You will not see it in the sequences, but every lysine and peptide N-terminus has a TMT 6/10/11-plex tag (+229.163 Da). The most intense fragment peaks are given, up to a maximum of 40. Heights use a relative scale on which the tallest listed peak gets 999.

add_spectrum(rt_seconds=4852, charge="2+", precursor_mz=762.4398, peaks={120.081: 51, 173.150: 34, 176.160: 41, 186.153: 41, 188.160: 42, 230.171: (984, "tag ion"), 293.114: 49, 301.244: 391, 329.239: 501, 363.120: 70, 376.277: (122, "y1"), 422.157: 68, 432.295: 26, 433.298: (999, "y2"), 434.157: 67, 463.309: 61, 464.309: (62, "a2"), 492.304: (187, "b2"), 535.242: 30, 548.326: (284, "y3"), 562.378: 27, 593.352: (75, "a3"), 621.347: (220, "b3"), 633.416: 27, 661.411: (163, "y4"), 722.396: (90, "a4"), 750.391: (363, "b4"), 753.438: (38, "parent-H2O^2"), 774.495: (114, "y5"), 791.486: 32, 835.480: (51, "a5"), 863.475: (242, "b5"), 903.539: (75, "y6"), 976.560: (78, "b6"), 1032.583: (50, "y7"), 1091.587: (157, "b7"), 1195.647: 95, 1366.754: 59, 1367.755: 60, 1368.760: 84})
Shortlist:
1. YVEELLDGK (tentative, 50%)
2. VYEELLGDK (speculative, 15%)
3. YVEELLGDK (speculative, 10%)

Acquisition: Sample source (organism): Drosophila melanogaster. Recorded for this sample: run type: fraction series; strain: w1118; material: thorax (skeletal muscle), male; mixed conditions: age 1 week and 8 weeks; fraction: 12. Proteolysis: trypsin. The peptide ions were fragmented by HCD; the mass spectrometer was Orbitrap Fusion.